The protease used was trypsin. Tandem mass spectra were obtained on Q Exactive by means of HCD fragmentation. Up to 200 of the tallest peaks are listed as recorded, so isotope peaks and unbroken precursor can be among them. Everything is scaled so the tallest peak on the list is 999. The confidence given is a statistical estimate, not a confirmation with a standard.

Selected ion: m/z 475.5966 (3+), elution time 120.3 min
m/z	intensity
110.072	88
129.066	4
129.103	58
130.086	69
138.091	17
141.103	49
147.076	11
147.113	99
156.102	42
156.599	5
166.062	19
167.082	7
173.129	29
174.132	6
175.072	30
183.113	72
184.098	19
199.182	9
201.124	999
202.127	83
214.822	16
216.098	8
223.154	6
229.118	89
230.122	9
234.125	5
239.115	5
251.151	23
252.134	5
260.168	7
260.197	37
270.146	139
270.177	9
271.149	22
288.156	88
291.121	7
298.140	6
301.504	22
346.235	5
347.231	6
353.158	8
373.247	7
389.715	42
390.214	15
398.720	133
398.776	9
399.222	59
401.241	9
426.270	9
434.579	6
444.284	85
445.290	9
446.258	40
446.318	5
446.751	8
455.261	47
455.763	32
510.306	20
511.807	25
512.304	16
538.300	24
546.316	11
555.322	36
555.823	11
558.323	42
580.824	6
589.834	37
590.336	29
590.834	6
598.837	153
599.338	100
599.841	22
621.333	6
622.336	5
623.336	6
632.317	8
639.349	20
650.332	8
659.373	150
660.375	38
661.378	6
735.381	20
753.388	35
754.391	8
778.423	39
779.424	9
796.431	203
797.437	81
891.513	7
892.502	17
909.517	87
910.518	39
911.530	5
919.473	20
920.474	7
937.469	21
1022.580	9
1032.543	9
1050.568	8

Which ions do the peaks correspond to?
- 110.072: immonium H
- 129.103: y1-H2O
- 130.086: y1-NH3
- 147.076: int SS-CO
- 147.113: y1
- 175.072: int SS
- 201.124: a2
- 202.127: a2 13C
- 216.098: int TN
- 223.154: int IH-CO
- 229.118: b2
- 230.122: b2 13C
- 239.115: int HT
- 251.151: int IH
- 260.197: y2
- 288.156: a3
- 298.140: b3-H2O
- 347.231: y3
- 353.158: int HTN
- 389.715: y7-H2O²⁺
- 390.214: y7-H2O²⁺ 13C
- 398.720: y7²⁺
- 399.222: y7²⁺ 13C
- 401.241: int LSSI
- 426.270: y4-H2O
- 444.284: y4
- 445.290: y4 13C
- 446.258: y8-H2O²⁺
- 446.751: y8-NH3²⁺
- 455.261: y8²⁺
- 455.763: y8²⁺ 13C
- 511.807: y9²⁺
- 512.304: y9²⁺ 13C
- 546.316: y10-H2O²⁺
- 555.322: y10²⁺
- 555.823: y10²⁺ 13C
- 558.323: y5
- 589.834: y11-H2O²⁺
- 590.336: y11-H2O²⁺ 13C
- 590.834: y11-H2O²⁺ 13C2
- 598.837: y11²⁺
- 599.338: y11²⁺ 13C
- 599.841: y11²⁺ 13C2
- 659.373: y6
- 660.375: y6 13C
- 661.378: y6 13C2
- 778.423: y7-H2O
- 779.424: y7-H2O 13C
- 796.431: y7
- 797.437: y7 13C
- 891.513: y8-H2O
- 909.517: y8
- 910.518: y8 13C

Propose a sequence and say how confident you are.
DLSSIIHTNPSLK
Conf.: 99%